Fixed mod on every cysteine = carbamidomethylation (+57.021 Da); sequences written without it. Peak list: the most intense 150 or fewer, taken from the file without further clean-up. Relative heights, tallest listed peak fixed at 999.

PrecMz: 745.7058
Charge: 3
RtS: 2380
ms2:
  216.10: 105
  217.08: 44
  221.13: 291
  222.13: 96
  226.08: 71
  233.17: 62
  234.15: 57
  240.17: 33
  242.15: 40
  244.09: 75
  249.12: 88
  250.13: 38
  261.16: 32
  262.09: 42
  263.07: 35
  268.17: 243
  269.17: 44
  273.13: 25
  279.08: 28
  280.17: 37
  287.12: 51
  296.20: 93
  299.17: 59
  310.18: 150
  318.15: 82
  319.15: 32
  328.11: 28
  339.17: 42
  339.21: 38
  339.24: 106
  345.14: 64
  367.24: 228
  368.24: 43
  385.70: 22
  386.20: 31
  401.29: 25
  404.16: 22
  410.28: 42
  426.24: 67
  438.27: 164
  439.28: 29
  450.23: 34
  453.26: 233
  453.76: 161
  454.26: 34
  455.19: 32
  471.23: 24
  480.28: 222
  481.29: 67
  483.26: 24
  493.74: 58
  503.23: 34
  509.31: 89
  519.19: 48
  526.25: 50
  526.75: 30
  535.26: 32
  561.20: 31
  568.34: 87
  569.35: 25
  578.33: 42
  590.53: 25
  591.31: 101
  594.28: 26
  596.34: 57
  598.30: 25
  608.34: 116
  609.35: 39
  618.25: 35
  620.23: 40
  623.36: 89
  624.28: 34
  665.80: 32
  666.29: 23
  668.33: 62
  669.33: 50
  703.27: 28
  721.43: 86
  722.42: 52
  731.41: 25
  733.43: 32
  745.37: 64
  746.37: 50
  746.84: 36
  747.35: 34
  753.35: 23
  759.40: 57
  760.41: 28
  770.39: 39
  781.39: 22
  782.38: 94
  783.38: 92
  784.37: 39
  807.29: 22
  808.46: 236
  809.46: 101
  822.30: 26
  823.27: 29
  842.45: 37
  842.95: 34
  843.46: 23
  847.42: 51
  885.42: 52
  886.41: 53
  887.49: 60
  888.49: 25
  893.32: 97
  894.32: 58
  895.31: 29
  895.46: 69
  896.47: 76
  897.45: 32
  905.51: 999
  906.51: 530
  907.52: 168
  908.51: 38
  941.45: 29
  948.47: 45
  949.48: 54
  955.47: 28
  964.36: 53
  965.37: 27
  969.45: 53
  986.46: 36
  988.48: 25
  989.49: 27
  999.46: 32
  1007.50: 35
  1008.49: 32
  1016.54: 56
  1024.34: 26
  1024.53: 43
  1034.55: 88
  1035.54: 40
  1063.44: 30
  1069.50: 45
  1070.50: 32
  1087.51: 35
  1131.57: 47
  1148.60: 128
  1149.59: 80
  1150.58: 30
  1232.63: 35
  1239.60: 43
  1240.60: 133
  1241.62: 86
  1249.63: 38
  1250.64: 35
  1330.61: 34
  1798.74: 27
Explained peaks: 216.10 = TN internal | 217.08 = DT internal | 226.08 = NE-H2O internal | 240.17 = a3 | 242.15 = LQ internal | 244.09 = NE internal | 262.09 = NM(ox) internal | 263.07 = M(ox)D internal | 268.17 = b3 | 269.17 = b3 isotope | 296.20 = PVV internal | 299.17 = LQG internal | 310.18 = y2 | 339.24 = a4 | 345.14 = TNE internal | 367.24 = b4 | 368.24 = b4 isotope | 386.20 = SLQG internal | 404.16 = AANM(ox) internal | 410.28 = a5 | 426.24 = PSLQ internal | 438.27 = b5 | 439.28 = b5 isotope | 453.26 = y8++ | 453.76 = y8++ isotope | 454.26 = y8++ 2nd isotope | 480.28 = y4 | 481.29 = y4 isotope | 483.26 = PSLQG internal | 509.31 = b6 | 591.31 = y5-NH3 | 596.34 = PSLQGL internal | 608.34 = y5 | 609.35 = y5 isotope | 623.36 = b7 | 721.43 = y6 | 770.39 = b8 | 808.46 = y7 | 809.46 = y7 isotope | 885.42 = b9 | 887.49 = y8-H2O | 888.49 = y8-NH3 | 905.51 = y8 | 906.51 = y8 isotope | 907.52 = y8 2nd isotope | 986.46 = b10 | 1016.54 = y9-H2O | 1034.55 = y9 | 1069.50 = b11-H2O | 1070.50 = b11-H2O isotope | 1087.51 = b11 | 1131.57 = y10-NH3 | 1148.60 = y10 | 1149.59 = y10 isotope | 1232.63 = y11-NH3 | 1249.63 = y11 | 1250.64 = y11 isotope | 1330.61 = b13
Assignment: APVVAANM(ox)DTTNEPSLQGLYK (confident)
Theoretical neutral mass: 2234.0889 Da
Error: +3.0 ppm
Intensity explained: 59%
Residues whose order the peaks leave open: A1-V3, G18-L19, Y20-K21

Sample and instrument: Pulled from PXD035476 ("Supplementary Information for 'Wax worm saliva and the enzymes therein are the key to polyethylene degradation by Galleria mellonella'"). The sample analysed here came from Galleria mellonella. Experimental condition: material: saliva; time: larva; medium: beeswax. Cleaved with trypsin. The mass spectrometer was Q Exactive HF.